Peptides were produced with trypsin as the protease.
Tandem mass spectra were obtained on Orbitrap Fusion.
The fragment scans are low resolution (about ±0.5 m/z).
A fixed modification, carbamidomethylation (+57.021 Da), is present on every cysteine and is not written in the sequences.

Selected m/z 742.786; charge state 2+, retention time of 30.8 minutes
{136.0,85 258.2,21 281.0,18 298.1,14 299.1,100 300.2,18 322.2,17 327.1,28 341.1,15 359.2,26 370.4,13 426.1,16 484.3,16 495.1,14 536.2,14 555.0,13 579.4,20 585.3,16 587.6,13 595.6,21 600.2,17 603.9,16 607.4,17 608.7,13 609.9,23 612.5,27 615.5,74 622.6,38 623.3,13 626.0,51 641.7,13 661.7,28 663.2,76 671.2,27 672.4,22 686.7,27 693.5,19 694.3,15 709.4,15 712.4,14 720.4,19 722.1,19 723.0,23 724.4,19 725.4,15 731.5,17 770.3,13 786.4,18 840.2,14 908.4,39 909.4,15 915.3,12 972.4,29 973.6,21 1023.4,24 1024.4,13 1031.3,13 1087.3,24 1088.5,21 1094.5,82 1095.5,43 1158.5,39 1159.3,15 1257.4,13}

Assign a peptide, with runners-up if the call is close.
YYADGEDAYDM(ox)R - near certain

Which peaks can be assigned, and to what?
a2 299.1
y2 322.2
b2 327.1
b4-H2O 495.1
y4 600.2
y5 671.2
y6 786.4
y7 915.3
y8 972.4
y8 iso1 973.6
y9 1087.3
y10 1158.5
y10 iso1 1159.3

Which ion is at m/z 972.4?
m/z 972.4, ion y8, the last 8 residues (GEDAYDMR), charge 1+.

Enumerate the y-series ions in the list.
y2, y4, y5, y6, y7, y8, y9 and y10.